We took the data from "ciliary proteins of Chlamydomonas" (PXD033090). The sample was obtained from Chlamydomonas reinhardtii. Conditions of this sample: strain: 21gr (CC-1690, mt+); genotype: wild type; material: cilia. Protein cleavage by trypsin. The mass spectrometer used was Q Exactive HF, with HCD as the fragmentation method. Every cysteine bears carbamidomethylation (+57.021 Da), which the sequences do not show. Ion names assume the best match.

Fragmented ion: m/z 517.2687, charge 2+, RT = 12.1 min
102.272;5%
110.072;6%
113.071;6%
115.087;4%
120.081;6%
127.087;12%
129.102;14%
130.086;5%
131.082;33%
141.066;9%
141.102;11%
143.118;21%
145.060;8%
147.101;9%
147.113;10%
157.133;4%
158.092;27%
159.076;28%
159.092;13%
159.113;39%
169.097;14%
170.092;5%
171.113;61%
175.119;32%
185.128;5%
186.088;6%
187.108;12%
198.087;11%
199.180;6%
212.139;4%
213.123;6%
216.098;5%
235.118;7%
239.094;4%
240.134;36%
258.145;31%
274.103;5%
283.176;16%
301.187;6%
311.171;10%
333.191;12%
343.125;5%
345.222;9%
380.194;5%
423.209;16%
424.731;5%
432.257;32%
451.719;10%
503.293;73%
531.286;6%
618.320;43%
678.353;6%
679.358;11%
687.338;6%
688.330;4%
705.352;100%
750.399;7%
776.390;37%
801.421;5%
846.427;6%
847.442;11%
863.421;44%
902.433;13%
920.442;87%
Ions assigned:
y7	705.352
y10	920.442
y5	503.293
b2	171.113
y9	863.421
y6	618.320
y8	776.390
b3-H2O	240.134
int SA-CO	131.082
y1	175.119
y4	432.257
b3	258.145
int SA	159.076
y1-NH3	158.092
a2	143.118
y9-H2O++	423.209
y10-H2O	902.433
int GSA-H2O	198.087
b4-H2O	311.171
y10-H2O++	451.719
y3	345.222
int SA-H2O	141.066
int GS	145.060
y7-H2O	687.338
int GSA	216.098
int ASD	274.103
y7-NH3	688.330
Possible peptides: {"LGSASDASGLR": "99%"}
Modifications: none; Formula: C41H72N14O17; Precursor error: +2.8 ppm; Intensity explained: 72%; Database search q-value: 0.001; From protein: Fibrocystin-L (CHLRE_07g340450v5, A0A2K3DKH4); Species: Chlamydomonas reinhardtii